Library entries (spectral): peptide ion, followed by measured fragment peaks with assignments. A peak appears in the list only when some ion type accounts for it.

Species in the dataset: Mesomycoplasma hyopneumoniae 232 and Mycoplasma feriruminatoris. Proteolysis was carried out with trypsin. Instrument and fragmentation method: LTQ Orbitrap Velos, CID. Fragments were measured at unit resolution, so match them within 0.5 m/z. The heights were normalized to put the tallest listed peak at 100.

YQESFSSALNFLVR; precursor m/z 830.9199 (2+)
mz:274.20 | intensity:9 | ann:y2
mz:292.05 | intensity:18 | ann:b2
mz:387.23 | intensity:15 | ann:y3
mz:421.12 | intensity:14 | ann:b3
mz:490.38 | intensity:6 | ann:b4-H2O
mz:508.28 | intensity:9 | ann:b4
mz:534.36 | intensity:22 | ann:y4
mz:637.34 | intensity:13 | ann:b5-H2O
mz:648.44 | intensity:62 | ann:y5
mz:649.41 | intensity:19 | ann:y5 isotope
mz:655.33 | intensity:7 | ann:b5
mz:761.49 | intensity:60 | ann:y6
mz:762.47 | intensity:17 | ann:y6 isotope
mz:882.41 | intensity:7 | ann:b8-H2O
mz:900.47 | intensity:6 | ann:b8
mz:919.54 | intensity:60 | ann:y8
mz:920.57 | intensity:31 | ann:y8 isotope
mz:989.65 | intensity:7 | ann:y9-NH3
mz:995.54 | intensity:8 | ann:b9-H2O
mz:1006.59 | intensity:100 | ann:y9
mz:1007.56 | intensity:56 | ann:y9 isotope
mz:1013.53 | intensity:6 | ann:b9
mz:1153.72 | intensity:30 | ann:y10
mz:1154.73 | intensity:19 | ann:y10 isotope
mz:1240.66 | intensity:36 | ann:y11
mz:1241.74 | intensity:25 | ann:y11 isotope
mz:1351.70 | intensity:9 | ann:y12-H2O
mz:1352.80 | intensity:8 | ann:y12-H2O isotope
mz:1369.75 | intensity:51 | ann:y12
mz:1370.86 | intensity:42 | ann:y12 isotope
mz:1486.81 | intensity:7 | ann:b13
Estimated confidence: high, 99%

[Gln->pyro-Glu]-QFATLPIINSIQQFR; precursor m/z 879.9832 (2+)
mz:413.21 | intensity:41 | ann:b4-H2O
mz:431.31 | intensity:21 | ann:b4
mz:450.40 | intensity:11 | ann:y3
mz:526.37 | intensity:42 | ann:b5-H2O
mz:544.39 | intensity:20 | ann:b5
mz:578.39 | intensity:22 | ann:y4
mz:608.47 | intensity:29 | ann:y10^2
mz:754.63 | intensity:12 | ann:b7
mz:778.66 | intensity:12 | ann:y6
mz:892.55 | intensity:31 | ann:y7
mz:1005.65 | intensity:15 | ann:y8
mz:1006.63 | intensity:11 | ann:y8 isotope
mz:1215.75 | intensity:100 | ann:y10
mz:1216.86 | intensity:27 | ann:y10 isotope
mz:1585.00 | intensity:22 | ann:b14
Estimated confidence: high, 99%

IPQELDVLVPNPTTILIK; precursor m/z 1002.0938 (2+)
mz:468.35 | intensity:27 | ann:b4
mz:696.41 | intensity:21 | ann:b6
mz:767.60 | intensity:11 | ann:y7-H2O or a7
mz:777.43 | intensity:13 | ann:b7-H2O
mz:785.57 | intensity:26 | ann:y7
mz:795.49 | intensity:39 | ann:b7
mz:796.63 | intensity:12 | ann:b7 isotope
mz:890.54 | intensity:8 | ann:b8-H2O
mz:908.54 | intensity:35 | ann:b8
mz:909.57 | intensity:10 | ann:b8 isotope
mz:945.88 | intensity:10 | ann:y17^2
mz:1007.67 | intensity:23 | ann:b9
mz:1095.77 | intensity:100 | ann:y10
mz:1096.78 | intensity:39 | ann:y10 isotope
mz:1208.86 | intensity:62 | ann:y11
mz:1209.81 | intensity:40 | ann:y11 isotope
mz:1307.95 | intensity:19 | ann:y12
mz:1308.97 | intensity:13 | ann:y12 isotope
mz:1422.99 | intensity:25 | ann:y13
mz:1423.96 | intensity:15 | ann:y13 isotope
Estimated confidence: high, 99%

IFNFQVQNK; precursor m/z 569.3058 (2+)
mz:233.13 | intensity:21 | ann:a2
mz:261.12 | intensity:25 | ann:y2 or b2
mz:371.24 | intensity:8 | ann:y3-H2O
mz:372.20 | intensity:11 | ann:y3-NH3
mz:375.22 | intensity:14 | ann:b3
mz:389.22 | intensity:13 | ann:y3
mz:390.27 | intensity:4 | ann:y3 isotope
mz:439.36 | intensity:10 | ann:y7^2
mz:488.33 | intensity:25 | ann:y4
mz:489.39 | intensity:6 | ann:y4 isotope
mz:504.33 | intensity:4 | ann:b4-H2O
mz:512.91 | intensity:16 | ann:y8^2
mz:522.29 | intensity:8 | ann:b4
mz:599.36 | intensity:6 | ann:y5-NH3
mz:616.37 | intensity:28 | ann:y5
mz:617.40 | intensity:8 | ann:y5 isotope
mz:633.35 | intensity:9 | ann:b5-NH3
mz:650.36 | intensity:10 | ann:b5
mz:732.43 | intensity:11 | ann:b6-NH3
mz:733.43 | intensity:5 | ann:b6-NH3 isotope
mz:749.42 | intensity:9 | ann:b6
mz:750.49 | intensity:4 | ann:b6 isotope
mz:763.44 | intensity:33 | ann:y6
mz:764.44 | intensity:11 | ann:y6 isotope
mz:860.46 | intensity:13 | ann:b7-NH3 or y7-NH3
mz:877.48 | intensity:100 | ann:y7
mz:878.47 | intensity:34 | ann:y7 isotope
mz:1024.56 | intensity:10 | ann:y8
mz:1025.53 | intensity:5 | ann:y8 isotope
Estimated confidence: high, 99%

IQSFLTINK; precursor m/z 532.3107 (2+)
mz:225.11 | intensity:9 | ann:b2-NH3
mz:242.14 | intensity:20 | ann:b2
mz:261.12 | intensity:3 | ann:y2
mz:329.13 | intensity:3 | ann:b3
mz:374.22 | intensity:4 | ann:y3
mz:466.90 | intensity:12 | ann:y8-H2O^2
mz:475.43 | intensity:13 | ann:y4
mz:588.36 | intensity:13 | ann:y5
mz:717.38 | intensity:7 | ann:y6-H2O
mz:718.55 | intensity:2 | ann:y6-H2O isotope
mz:735.47 | intensity:19 | ann:y6
mz:736.44 | intensity:6 | ann:y6 isotope
mz:804.46 | intensity:11 | ann:y7-H2O
mz:822.44 | intensity:100 | ann:y7
mz:823.46 | intensity:30 | ann:y7 isotope
mz:933.58 | intensity:4 | ann:y8-NH3
mz:934.48 | intensity:1 | ann:y8-NH3 isotope
mz:950.60 | intensity:3 | ann:y8
Estimated confidence: high, 99%